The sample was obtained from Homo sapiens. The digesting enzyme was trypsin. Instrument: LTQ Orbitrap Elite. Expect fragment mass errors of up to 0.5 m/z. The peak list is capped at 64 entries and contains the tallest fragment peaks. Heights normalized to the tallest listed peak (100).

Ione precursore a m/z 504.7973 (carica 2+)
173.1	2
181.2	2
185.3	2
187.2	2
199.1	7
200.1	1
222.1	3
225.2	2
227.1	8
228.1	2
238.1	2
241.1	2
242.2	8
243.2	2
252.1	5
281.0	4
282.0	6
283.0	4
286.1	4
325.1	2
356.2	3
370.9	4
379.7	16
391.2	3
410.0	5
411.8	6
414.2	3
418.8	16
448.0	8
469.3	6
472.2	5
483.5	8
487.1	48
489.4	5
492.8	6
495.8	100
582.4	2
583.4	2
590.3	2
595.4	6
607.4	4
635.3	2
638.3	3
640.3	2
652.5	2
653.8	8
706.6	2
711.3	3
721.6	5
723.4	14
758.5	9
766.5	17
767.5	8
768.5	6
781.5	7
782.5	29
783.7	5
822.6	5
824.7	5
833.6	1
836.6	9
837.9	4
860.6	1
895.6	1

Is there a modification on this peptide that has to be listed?
Yes. Modification list: a SILAC label on K10.

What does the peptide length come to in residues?
The peptide is 10 residues long.

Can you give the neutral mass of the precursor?
Neutral mass: 1007.580 Da; formula: (m/z − 1.00728) × 2.

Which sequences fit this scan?
LLEAASVSSK(+4.03), probable, 95%

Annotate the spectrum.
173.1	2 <?>
181.2	2 <?>
185.3	2 <?>
187.2	2 <?>
199.1	7 <?>
200.1	1 <?>
222.1	3 <?>
225.2	2 <?>
227.1	8 <b2>
228.1	2 <?>
238.1	2 <?>
241.1	2 <?>
242.2	8 <?>
243.2	2 <?>
252.1	5 <?>
281.0	4 <?>
282.0	6 <?>
283.0	4 <?>
286.1	4 <?>
325.1	2 <y3>
356.2	3 <b3>
370.9	4 <?>
379.7	16 <?>
391.2	3 <?>
410.0	5 <?>
411.8	6 <?>
414.2	3 <?>
418.8	16 <?>
448.0	8 <?>
469.3	6 <?>
472.2	5 <?>
483.5	8 <?>
487.1	48 <?>
489.4	5 <?>
492.8	6 <?>
495.8	100 <p-18^2+>
582.4	2 <?>
583.4	2 <?>
590.3	2 <?>
595.4	6 <?>
607.4	4 <?>
635.3	2 <?>
638.3	3 <?>
640.3	2 <?>
652.5	2 <?>
653.8	8 <?>
706.6	2 <?>
711.3	3 <?>
721.6	5 <?>
723.4	14 <?>
758.5	9 <?>
766.5	17 <?>
767.5	8 <?>
768.5	6 <?>
781.5	7 <?>
782.5	29 <y8>
783.7	5 <y8 M+1>
822.6	5 <?>
824.7	5 <?>
833.6	1 <?>
836.6	9 <?>
837.9	4 <?>
860.6	1 <?>
895.6	1 <?>

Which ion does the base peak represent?
m/z 495.8 is p-18^2+: the whole peptide after loss of water.